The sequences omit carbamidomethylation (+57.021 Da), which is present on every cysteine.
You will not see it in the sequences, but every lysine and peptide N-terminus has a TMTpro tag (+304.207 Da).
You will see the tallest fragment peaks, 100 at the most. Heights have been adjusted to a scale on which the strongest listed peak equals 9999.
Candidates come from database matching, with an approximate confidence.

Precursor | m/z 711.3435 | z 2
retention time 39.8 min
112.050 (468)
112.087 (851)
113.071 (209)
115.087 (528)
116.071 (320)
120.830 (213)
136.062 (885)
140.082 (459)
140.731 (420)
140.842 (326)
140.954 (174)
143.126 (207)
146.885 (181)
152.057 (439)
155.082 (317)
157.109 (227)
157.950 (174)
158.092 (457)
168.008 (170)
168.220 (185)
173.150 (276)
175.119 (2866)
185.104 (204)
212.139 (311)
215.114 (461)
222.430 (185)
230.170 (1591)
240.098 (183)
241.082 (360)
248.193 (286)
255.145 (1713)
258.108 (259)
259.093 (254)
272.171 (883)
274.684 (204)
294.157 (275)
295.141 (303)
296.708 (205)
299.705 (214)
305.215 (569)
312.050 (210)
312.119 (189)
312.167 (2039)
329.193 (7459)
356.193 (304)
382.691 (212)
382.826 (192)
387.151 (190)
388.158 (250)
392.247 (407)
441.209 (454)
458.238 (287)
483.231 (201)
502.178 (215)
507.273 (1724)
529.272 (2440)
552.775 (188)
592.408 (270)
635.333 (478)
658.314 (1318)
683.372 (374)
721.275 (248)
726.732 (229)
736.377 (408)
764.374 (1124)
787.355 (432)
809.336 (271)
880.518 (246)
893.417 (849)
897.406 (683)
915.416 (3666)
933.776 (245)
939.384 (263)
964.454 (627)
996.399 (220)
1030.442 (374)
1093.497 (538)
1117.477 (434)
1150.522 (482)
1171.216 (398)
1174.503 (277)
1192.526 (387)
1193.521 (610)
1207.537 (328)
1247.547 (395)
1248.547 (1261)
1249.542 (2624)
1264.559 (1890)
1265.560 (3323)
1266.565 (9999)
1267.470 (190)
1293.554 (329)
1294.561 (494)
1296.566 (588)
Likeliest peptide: SDQEEAEGPR 0.99
Modified residues: only the fixed ones; Monoisotopic mass: 1420.6755 Da; Cleavages seen: 9 of 9; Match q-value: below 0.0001; From protein: Rho guanine nucleotide exchange factor 10-like protein (ARHGEF10L, Q9HCE6); Position in protein: 1133-1142; Species: Homo sapiens; Neutral mass: 1420.672 Da
Peaks accounted for: immonium R-NH3 at 112.087 | int. GP at 155.082 | y1-H2O at 157.109 | y1-NH3 at 158.092 | y1 at 175.119 | int. QE-H2O at 240.098 | int. EE-H2O at 241.082 | y2-NH3 at 255.145 | int. QE at 258.108 | int. EE at 259.093 | y2 at 272.171 | whole tag at 305.215 | y3-NH3 at 312.167 | y3 at 329.193 | int. QEE at 387.151 | b1 at 392.247 | y4-NH3 at 441.209 | y4 at 458.238 | int. DQEE at 502.178 | b2 at 507.273 | y5 at 529.272 | b3 at 635.333 | y6 at 658.314 | a4 at 736.377 | b4 at 764.374 | y7 at 787.355 | b5 at 893.417 | y8-H2O at 897.406 | y8 at 915.416 | b6 at 964.454 | y9 at 1030.442 | b7 at 1093.497 | b8 at 1150.522

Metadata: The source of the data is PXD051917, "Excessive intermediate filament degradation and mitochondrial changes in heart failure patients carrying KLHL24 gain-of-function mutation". Derived from Homo sapiens. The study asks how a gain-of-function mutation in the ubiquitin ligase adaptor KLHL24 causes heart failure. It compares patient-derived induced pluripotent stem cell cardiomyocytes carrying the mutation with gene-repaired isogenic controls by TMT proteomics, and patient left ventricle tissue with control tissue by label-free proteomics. The enzyme used for digestion was trypsin. Precursors were fragmented using HCD; instrument: Orbitrap Exploris 480.